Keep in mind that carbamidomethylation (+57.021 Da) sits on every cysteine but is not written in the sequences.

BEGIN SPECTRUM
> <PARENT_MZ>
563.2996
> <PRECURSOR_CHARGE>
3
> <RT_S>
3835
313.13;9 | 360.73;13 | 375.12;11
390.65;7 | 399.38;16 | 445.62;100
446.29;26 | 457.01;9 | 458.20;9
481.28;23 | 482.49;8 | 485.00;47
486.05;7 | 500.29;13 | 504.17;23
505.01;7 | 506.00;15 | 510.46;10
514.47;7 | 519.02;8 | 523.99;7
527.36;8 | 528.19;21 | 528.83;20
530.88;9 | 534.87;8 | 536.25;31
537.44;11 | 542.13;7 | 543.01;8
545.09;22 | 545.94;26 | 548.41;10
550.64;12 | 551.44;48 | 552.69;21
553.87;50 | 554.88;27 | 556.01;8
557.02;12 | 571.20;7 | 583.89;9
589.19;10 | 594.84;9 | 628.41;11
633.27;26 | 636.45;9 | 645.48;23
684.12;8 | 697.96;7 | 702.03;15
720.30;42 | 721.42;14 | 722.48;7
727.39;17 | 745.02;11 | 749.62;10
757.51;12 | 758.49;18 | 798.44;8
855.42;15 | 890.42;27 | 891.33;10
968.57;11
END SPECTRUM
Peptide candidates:
  ATLLTQVAGLSEEEAR - firm, 99%
Modifications: none
Calculated mass: 1686.8788 Da
Precursor error: -1.1 ppm
Ion assignments:
445.62 y8++
485.00 b10++
720.30 y6
890.42 y8
633.27 y5
645.48 y12++
504.17 y4
481.28 y9++
758.49 y14++
727.39 b7
855.42 b9
702.03 y13++
721.42 y6 isotope
500.29 b5
360.73 y6++
757.51 b15++
375.12 y3
628.41 b6
968.57 b10
891.33 y8 isotope
594.84 y11++
530.88 y10++
798.44 b8
390.65 b8-H2O++
505.01 y4 isotope

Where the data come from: Protease: trypsin. The peptide ions were fragmented by CID. Expect fragment mass errors of up to 0.5 m/z.